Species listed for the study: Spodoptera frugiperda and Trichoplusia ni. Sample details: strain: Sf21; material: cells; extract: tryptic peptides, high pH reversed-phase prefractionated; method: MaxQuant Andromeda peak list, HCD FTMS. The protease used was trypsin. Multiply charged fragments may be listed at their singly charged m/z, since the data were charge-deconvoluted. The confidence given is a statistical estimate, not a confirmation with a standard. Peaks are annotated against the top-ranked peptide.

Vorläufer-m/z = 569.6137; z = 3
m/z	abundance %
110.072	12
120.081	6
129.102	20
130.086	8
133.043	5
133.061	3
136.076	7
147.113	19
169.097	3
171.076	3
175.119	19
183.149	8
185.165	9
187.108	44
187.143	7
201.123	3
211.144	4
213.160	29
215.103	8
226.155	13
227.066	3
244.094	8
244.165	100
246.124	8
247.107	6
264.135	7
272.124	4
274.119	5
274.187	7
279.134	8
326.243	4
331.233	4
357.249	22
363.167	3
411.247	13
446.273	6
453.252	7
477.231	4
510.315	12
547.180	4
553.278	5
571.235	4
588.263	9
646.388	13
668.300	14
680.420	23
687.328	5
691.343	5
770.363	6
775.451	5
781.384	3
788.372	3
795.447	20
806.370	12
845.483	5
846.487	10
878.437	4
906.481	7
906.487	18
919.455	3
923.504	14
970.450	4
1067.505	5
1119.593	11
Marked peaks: y1-H2O+ 129.102, y1+ 147.113, y7+ 806.370, b5+ 588.263, y1-NH3+ 130.086, b7-H2O+ 770.363, Imm-C(cam) 133.043, b6+ 687.328, y6+ 691.343, b5-NH3+ 571.235, y3+ 331.233, b7+ 788.372, y8+ 919.455
Candidates:
1. KTDDQVTIDC[Carbamidomethyl]AEAIK - strong
Molecular formula: C70H119N19O28S; Monoisotopic mass: 1705.8193 Da; Precursor error: +0.0 ppm; Explained intensity: 15%; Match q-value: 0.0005; Measured neutral mass: 1705.819 Da; Peptide ends: one end was not made by the enzyme; Order not shown by the fragments: K1-Q5, C10-E12, A13-I14